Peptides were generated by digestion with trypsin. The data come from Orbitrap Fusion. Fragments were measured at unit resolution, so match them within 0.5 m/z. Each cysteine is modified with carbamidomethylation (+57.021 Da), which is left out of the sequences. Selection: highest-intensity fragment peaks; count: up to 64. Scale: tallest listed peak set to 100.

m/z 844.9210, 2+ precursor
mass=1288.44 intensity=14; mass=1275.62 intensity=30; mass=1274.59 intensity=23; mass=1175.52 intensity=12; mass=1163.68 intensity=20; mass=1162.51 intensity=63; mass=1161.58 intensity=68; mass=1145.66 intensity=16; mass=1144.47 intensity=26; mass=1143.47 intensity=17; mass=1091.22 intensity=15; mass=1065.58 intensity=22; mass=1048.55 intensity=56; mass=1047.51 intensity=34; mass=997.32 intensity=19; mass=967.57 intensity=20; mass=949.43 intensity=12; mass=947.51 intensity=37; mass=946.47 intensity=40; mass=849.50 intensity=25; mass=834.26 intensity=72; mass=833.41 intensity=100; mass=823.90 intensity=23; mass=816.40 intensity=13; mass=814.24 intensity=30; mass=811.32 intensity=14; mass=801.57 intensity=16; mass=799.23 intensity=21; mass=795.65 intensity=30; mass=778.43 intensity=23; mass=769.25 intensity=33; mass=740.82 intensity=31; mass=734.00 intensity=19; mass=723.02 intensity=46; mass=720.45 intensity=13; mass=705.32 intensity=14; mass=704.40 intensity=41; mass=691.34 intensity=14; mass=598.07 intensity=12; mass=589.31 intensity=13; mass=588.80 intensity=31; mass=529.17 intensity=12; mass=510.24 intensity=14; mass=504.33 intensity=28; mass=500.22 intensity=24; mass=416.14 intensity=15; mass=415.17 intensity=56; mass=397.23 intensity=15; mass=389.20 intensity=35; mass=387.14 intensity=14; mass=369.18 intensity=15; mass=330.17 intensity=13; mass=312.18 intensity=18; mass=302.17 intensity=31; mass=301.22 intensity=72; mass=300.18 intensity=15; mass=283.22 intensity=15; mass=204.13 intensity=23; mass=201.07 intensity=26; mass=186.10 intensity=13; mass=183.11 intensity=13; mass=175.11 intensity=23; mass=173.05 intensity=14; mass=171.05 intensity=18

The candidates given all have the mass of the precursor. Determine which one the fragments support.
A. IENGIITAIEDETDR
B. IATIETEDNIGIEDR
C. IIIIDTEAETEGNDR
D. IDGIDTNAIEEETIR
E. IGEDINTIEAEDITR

Result: E, IGEDINTIEAEDITR.

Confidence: 99%
Peak assignments: 171.05 b2, 175.11 y1, 300.18 b3, 387.14 a4, 389.20 y3, 397.23 b4-H2O, 415.17 b4, 416.14 b4 iso1, 500.22 a5, 504.33 y4, 510.24 b5-H2O, 704.40 y6, 705.32 y6 iso1, 816.40 y7-NH3, 833.41 y7, 946.47 y8, 967.57 b9-H2O, 1047.51 y9, 1161.58 y10, 1274.59 y11